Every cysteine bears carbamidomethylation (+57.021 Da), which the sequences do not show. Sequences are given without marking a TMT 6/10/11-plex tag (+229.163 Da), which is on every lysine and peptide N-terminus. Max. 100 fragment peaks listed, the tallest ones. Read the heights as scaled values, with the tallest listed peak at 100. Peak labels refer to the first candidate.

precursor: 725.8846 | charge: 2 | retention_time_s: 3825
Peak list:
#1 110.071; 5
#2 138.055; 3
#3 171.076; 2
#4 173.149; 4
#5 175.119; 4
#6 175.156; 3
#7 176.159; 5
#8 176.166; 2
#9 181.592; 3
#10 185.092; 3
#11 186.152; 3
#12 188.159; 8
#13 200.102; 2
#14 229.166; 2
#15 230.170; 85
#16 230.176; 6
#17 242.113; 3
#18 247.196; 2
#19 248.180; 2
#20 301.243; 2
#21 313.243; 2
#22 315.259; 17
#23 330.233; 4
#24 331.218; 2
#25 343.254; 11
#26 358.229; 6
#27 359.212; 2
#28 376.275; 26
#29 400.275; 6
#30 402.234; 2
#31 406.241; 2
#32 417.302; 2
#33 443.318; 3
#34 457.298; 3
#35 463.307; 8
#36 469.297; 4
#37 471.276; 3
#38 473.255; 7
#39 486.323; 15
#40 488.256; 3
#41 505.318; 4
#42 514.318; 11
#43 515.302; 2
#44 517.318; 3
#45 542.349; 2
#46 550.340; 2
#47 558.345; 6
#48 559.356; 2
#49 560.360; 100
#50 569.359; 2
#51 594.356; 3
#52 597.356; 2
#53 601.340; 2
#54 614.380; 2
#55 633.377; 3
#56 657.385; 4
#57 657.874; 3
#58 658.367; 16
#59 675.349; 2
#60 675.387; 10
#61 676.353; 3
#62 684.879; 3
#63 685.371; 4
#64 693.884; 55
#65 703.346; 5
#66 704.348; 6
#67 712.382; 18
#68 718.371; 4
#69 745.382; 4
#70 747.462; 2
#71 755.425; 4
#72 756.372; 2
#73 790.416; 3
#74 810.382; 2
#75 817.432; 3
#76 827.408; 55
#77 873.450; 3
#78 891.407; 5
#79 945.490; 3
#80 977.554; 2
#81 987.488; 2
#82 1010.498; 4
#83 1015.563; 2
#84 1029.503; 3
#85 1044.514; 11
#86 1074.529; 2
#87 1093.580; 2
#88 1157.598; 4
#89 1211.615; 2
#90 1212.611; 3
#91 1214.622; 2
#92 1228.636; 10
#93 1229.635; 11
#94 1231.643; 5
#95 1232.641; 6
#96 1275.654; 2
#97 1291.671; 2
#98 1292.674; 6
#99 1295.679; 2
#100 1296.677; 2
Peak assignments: 376.275 [y1 +K], 463.307 [y2 +S], 560.360 [y3 +P], 675.387 [y4 +D], 790.416 [y5 +D], 343.254 [b1 +I], 400.275 [b2 +G], 514.318 [b3 +N], 891.407 [b6 +M(+15.99)DD], 542.349 [y3-H2O], 873.450 [y6-CH4SO], 987.488 [y7-CH4SO], 1044.514 [y8-CH4SO], 597.356 [b4-CH4SO], 712.382 [b5-CH4SO], 827.408 [b6-CH4SO], 315.259 [a1], 486.323 [a3], 693.884 [p-CH4SO²⁺], 230.170 [cleaved tag]
Sequence: IGNM(+15.99)DDPSK
Probability: 0.99
Molecular formula: C55[13C]8H105N13[15N]2O21S; Calculated mass: 1449.7539 Da; Mass error: +0.5 ppm; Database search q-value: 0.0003; Measured neutral mass: 1449.755 Da

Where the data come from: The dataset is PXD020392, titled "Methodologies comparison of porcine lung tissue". Species of origin: Sus scrofa domesticus. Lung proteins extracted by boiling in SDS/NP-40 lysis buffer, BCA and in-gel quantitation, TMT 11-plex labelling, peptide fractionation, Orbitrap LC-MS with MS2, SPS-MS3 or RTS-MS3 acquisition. Sample details: material: lung tissue; tmt mix: control and hydrogen sulfide inhalation lung samples; fraction: fraction 4. Protein cleavage by trypsin. Fragmentation was carried out by HCD, with Orbitrap Fusion Lumos as the instrument.